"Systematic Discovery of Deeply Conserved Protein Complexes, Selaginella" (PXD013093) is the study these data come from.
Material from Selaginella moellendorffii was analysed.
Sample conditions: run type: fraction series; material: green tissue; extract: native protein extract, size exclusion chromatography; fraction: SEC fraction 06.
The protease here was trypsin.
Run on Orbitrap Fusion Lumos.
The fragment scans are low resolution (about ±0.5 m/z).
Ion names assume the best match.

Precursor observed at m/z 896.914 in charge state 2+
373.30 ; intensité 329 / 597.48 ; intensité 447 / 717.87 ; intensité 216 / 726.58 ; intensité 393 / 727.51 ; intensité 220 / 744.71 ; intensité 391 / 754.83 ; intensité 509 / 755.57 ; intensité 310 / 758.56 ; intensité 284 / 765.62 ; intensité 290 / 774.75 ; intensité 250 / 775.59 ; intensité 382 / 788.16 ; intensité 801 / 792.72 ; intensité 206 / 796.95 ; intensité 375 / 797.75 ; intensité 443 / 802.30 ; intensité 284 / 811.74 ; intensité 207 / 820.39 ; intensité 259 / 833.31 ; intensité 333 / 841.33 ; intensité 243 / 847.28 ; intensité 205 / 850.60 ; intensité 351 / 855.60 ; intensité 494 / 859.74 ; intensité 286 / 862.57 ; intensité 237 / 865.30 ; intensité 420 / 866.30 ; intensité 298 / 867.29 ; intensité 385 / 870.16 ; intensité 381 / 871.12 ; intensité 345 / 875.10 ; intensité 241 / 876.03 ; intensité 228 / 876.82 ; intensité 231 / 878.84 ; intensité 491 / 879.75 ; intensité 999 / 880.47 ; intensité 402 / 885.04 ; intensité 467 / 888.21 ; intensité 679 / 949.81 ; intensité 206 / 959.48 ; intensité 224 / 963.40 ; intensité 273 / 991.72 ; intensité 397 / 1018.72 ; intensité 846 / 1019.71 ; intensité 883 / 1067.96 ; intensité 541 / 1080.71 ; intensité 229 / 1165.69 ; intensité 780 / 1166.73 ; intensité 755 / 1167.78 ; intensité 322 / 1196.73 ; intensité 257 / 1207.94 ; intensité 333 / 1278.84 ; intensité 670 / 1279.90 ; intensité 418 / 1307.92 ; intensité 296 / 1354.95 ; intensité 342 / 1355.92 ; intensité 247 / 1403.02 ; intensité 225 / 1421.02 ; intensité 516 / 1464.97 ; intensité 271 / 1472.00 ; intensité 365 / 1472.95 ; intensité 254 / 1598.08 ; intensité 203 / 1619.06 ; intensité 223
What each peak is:
m/z 597.48: y4
m/z 726.58: y5
m/z 855.60: y6
m/z 1018.72: y7
m/z 1165.69: y8
m/z 1278.84: y9
m/z 1464.97: y11
m/z 775.59: b7
m/z 1196.73: b10
m/z 758.56: b7-NH3
m/z 888.21: precursor-H2O++
m/z 727.51: y5 isotope
m/z 1279.90: y9 isotope
Peptide: SIQDALM[+15.9949]YEEQFFR
Estimated confidence: 99%
Runners-up: none
Mods: oxidation on M7 | Formula: C80H117N19O26S | Calculated mass: 1791.8138 Da | Bond coverage: 7 of 13 | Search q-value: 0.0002 | Observed mass: 1791.813 Da | Order not fixed by the main ion series: S1-Q3, D4-A5, Q11-R14